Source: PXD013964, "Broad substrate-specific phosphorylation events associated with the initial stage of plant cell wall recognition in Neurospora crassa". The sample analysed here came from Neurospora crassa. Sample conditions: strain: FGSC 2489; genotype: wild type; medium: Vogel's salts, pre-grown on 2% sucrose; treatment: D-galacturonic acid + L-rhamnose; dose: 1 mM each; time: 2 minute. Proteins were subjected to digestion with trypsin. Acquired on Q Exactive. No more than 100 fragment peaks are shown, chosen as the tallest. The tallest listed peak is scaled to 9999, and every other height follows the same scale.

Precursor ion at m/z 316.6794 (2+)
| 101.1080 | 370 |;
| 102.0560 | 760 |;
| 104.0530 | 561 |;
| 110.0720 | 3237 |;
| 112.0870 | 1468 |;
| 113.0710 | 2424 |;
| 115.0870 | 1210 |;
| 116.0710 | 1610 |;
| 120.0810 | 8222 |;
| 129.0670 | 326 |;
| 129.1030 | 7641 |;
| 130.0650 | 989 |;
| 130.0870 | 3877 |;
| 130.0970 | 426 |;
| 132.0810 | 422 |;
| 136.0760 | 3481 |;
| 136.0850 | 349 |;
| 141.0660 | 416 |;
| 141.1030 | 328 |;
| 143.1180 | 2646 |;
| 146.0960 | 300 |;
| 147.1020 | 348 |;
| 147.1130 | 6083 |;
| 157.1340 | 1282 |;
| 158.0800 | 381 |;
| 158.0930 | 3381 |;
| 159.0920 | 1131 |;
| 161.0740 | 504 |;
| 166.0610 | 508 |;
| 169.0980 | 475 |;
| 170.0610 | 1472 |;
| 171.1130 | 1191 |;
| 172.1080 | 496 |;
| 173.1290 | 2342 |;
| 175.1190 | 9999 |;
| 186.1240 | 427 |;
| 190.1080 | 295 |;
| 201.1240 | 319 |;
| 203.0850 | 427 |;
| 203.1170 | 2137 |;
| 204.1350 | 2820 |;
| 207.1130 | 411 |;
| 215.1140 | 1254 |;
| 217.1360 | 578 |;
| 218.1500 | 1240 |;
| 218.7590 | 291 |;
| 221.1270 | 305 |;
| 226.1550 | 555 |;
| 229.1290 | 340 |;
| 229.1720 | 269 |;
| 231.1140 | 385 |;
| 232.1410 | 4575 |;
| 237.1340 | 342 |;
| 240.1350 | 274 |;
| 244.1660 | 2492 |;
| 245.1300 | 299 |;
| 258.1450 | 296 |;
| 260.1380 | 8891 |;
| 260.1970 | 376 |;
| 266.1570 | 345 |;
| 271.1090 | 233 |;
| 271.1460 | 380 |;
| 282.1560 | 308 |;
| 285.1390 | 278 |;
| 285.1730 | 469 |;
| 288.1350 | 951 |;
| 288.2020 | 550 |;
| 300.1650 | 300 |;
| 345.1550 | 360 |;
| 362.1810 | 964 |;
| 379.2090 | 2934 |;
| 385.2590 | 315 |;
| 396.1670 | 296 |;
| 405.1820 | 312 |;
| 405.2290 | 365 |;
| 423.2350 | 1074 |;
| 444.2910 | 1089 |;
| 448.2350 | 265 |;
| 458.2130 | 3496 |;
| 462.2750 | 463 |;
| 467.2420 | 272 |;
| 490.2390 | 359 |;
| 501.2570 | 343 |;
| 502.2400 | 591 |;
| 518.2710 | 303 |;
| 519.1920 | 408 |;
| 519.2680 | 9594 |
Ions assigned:
101.1080 a(1)
112.0870 imm(R-NH3)
158.0930 y(1)-NH3
169.0980 b(2)-NH3
175.1190 y(1)
186.1240 b(2)
215.1140 y(2)-NH3
232.1410 y(2)
282.1560 b(4)-H2O
300.1650 b(4)
Peptide: KGGGTGR
Estimated confidence: fairly high, 85%
Modified residues: none | Chemical formula: C24H45N11O9 | Calculated monoisotopic mass: 631.3402 Da | Backbone bonds with an ion: 4 of 6 | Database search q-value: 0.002 | From protein: Uncharacterized protein (NCU16892, V5IMU1) | Taxon: Neurospora crassa